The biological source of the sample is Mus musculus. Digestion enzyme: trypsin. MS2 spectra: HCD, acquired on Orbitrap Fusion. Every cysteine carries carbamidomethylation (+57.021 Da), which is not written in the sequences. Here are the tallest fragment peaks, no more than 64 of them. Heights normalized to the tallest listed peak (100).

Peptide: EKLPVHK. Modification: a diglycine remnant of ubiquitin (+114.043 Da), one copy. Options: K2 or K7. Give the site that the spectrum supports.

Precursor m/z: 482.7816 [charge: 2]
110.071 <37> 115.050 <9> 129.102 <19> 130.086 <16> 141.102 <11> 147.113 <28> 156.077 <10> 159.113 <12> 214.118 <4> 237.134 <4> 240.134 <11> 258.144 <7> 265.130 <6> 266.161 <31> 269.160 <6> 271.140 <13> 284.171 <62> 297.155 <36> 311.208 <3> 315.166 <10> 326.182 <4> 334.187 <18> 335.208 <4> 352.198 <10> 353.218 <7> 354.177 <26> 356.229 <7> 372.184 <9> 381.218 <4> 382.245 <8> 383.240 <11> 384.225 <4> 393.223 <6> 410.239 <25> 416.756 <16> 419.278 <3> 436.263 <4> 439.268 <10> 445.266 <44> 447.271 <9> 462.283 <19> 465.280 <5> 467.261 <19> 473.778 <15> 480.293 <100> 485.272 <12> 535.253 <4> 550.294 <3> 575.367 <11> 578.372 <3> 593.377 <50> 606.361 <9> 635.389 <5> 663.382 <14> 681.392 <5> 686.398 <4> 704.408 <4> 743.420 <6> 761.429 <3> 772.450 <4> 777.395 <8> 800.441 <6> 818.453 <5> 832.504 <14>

Ion(s) y2 at 284.171, y4 at 480.293 and y5 at 593.377: match for K2, no match for K7. EK(+114.04)LPVHK, with K2 as the site.

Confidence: 98%
Annotation:
110.071,H immonium
129.102,y1-H2O
130.086,y1-NH3
147.113,y1
237.134,int(VH)
266.161,y2-H2O
284.171,y2
334.187,int(PVH)
354.177,b2-H2O
356.229,int(K(+114.04)L)
372.184,b2
383.240,y3
447.271,int(LPVH)
462.283,y4-H2O
467.261,b3-H2O
473.778,prec-H2O++
480.293,y4
485.272,b3
593.377,y5
663.382,b5-H2O
681.392,b5
800.441,b6-H2O
818.453,b6